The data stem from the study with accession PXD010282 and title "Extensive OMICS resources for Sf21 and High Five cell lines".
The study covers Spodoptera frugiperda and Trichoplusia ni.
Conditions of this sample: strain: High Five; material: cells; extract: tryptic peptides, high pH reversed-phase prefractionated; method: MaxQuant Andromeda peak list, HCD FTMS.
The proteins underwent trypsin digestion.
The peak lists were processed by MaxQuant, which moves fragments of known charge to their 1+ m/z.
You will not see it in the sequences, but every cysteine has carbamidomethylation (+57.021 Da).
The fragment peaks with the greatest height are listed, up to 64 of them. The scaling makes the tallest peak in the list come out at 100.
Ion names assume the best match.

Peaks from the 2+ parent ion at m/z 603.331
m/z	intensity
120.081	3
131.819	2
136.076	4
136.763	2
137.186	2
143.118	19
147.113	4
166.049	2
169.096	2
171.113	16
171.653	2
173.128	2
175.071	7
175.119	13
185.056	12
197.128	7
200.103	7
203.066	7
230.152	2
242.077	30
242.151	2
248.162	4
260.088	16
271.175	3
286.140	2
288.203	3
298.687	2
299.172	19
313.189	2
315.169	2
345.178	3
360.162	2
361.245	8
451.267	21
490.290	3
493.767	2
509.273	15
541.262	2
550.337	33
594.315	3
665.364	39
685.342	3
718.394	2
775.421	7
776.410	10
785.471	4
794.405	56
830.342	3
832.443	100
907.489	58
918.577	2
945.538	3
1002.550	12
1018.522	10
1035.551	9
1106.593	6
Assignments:
  136.076 Imm-Y
  143.118 a2
  171.113 b2
  175.119 y1
  200.103 internal AQ
  242.151 internal QL
  271.175 a3
  288.203 y2
  299.172 b3
  313.189 internal AQL
  451.267 y3
  509.273 y8-H2O++
  550.337 y4
  665.364 y5
  794.405 y6
  907.489 y7
  1018.522 y8-NH3
  1035.551 y8
  1106.593 y9
Possible sequences:
  VAQLEN(deam)VYIR (0.99)
Formula: C54H88N14O17; Calculated monoisotopic mass: 1204.6452 Da; Matched intensity: 54%; Backbone bonds with an ion: 9 of 9; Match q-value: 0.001; Species: Spodoptera frugiperda; Residues the ladder does not order: none